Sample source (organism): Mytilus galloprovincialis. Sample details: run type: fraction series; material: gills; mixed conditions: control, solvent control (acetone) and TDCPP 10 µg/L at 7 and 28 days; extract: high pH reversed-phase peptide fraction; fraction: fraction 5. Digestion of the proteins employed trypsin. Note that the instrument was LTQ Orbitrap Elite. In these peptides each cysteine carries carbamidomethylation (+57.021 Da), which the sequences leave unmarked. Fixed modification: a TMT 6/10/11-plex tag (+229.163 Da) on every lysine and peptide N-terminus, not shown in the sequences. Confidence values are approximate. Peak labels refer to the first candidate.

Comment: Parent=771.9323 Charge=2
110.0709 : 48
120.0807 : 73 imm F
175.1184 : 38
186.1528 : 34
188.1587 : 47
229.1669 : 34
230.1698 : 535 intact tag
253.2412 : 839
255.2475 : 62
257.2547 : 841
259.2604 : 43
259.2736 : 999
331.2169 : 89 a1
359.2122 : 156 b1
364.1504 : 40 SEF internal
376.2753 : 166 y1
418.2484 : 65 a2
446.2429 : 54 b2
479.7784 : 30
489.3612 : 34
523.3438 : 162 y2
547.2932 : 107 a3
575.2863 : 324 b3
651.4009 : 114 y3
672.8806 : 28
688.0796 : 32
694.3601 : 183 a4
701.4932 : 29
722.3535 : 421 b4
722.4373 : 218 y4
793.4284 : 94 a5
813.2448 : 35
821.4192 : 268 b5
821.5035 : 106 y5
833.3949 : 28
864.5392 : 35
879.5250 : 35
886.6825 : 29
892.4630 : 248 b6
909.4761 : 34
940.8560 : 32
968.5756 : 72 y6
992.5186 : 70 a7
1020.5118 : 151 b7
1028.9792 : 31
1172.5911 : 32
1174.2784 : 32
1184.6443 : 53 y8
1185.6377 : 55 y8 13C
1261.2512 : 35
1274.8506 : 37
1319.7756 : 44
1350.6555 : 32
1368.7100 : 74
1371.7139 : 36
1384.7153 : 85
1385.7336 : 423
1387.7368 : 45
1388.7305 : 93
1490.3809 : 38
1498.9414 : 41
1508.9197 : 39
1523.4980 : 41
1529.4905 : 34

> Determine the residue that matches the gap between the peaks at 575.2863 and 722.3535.
The distance between the peaks is 147.0672, which fits the residue mass of phenylalanine (F), 147.0684.

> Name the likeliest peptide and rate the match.
ESEFVAQFK 0.99

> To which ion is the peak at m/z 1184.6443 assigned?
You are looking at y8 at m/z 1184.6443, which corresponds to the last 8 residues (SEFVAQFK), charge 1+.

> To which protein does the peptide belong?
Peptidase M24 domain-containing protein (MGAL_10B088931, A0A8B6DFV3), residues 310 to 318.

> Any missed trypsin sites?
No missed sites.